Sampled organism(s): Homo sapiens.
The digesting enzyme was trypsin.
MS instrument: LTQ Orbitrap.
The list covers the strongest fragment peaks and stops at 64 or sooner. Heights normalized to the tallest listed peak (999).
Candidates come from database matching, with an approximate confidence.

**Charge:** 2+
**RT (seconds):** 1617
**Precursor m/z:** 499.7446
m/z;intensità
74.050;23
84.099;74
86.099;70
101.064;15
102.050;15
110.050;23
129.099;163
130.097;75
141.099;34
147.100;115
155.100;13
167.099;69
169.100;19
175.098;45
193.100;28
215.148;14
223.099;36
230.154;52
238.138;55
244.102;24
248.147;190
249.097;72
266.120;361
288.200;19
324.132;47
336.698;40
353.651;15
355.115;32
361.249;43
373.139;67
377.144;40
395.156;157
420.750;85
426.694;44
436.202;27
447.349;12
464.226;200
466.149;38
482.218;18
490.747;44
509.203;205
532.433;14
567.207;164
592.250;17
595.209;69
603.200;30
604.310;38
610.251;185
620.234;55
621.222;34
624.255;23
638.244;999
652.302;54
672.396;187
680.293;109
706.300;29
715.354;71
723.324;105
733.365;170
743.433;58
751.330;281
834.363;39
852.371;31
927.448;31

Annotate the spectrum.
y3 361.249 | y6 733.365 | y7 927.448 | y7++ 464.226 | b2 266.120 | b3 395.156 | b4 509.203 | b5 638.244 | b6 751.330 | b7 852.371 | b7++ 426.694 | y1-H2O 129.099 | y2-H2O 230.154 | y6-H2O 715.354 | b5-H2O 620.234 | b5-NH3 621.222 | b7-H2O 834.363 | a5 610.251 | precursor-H2O++ 490.747 | internal H(cam)ENE 567.207

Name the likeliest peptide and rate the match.
AH(cam)ENEITK [good]